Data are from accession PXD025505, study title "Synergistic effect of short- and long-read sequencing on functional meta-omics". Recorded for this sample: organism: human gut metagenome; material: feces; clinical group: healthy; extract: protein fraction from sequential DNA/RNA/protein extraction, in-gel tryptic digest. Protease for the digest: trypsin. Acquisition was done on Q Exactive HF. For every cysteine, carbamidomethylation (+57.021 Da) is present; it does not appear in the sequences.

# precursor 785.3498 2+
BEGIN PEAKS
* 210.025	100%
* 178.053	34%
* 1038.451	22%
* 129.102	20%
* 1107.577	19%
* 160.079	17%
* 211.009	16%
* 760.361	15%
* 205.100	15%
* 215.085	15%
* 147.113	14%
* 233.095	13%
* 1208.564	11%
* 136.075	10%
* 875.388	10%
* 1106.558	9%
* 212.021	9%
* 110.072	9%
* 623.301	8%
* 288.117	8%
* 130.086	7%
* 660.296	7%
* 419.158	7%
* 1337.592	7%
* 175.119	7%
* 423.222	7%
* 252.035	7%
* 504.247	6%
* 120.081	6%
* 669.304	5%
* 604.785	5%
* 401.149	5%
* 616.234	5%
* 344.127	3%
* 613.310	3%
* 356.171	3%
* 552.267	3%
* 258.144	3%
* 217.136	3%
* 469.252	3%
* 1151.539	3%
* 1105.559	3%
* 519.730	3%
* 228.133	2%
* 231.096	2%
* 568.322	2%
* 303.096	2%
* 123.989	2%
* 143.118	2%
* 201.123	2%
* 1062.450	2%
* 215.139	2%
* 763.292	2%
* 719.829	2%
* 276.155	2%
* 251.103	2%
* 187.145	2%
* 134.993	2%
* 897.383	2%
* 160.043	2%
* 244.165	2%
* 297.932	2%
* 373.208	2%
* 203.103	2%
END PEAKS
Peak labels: {"H immonium": 110.072, "F immonium": 120.081, "y1-H2O+": 129.102, "y1-NH3+": 130.086, "Y immonium": 136.075, "y1+": 147.113, "int(TE-CO)": 203.103, "a2+": 205.100, "b2-H2O+": 215.085, "int(TE)": 231.096, "b2+": 233.095, "y2-H2O+": 258.144, "y2+": 276.155, "int(TEG)": 288.117, "b3-H2O+": 344.127, "b4-H2O+": 401.149, "b4+": 419.158, "y3+": 423.222, "y8++": 519.730, "y4+": 552.267, "y10++": 604.785, "y5+": 623.301, "y11-H2O++": 660.296, "y11++": 669.304, "y12++": 719.829, "y6+": 760.361, "y7+": 875.388, "y8+": 1038.451, "y9+": 1151.539, "y10+": 1208.564, "y11+": 1337.592}
Best match: MTEGIYDHAEFEK, 99%
PTMs: none
Chemical formula: C69H100N16O24S
Theoretical neutral mass: 1568.6817 Da
Share of listed intensity explained: 47%
Backbone bonds with an ion: 12 of 12
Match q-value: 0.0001
Order taken from the database: none